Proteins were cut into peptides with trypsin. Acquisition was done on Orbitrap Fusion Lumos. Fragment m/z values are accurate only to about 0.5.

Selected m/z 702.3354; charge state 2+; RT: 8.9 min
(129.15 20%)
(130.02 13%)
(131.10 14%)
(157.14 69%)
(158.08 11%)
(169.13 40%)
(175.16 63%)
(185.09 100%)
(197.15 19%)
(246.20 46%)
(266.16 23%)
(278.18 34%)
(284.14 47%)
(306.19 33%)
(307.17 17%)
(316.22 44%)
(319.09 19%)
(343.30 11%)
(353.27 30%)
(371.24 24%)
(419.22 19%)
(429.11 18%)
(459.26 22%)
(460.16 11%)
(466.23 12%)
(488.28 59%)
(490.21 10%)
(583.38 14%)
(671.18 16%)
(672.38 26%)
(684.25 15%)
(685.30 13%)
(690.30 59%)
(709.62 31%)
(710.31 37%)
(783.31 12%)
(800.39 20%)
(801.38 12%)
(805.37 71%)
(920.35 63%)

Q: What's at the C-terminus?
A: Arginine (R)

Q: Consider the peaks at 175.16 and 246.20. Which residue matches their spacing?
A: Gap: 71.04 | Match: alanine (A) | Residue mass: 71.04

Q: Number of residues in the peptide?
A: Length: 13 residues.

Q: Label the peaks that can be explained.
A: 175.16 is y1, 246.20 is y2, 488.28 is y4, 690.30 is y6, 805.37 is y7, 920.35 is y8, 185.09 is b2, 284.14 is b3, 371.24 is b4, 801.38 is b8, 672.38 is y6-H2O, 266.16 is b3-H2O, 353.27 is b4-H2O, 466.23 is b5-H2O, 783.31 is b8-H2O, 157.14 is a2

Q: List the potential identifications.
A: SPVSLDDSDIEAR 99%

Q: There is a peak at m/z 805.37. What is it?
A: The peak at m/z 805.37 is the ion y7, which here means the last 7 residues (DSDIEAR), charge 1+.

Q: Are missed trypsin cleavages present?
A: No.

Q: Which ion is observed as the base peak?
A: m/z 185.09 = b2; the first 2 residues (SP), charge 1+.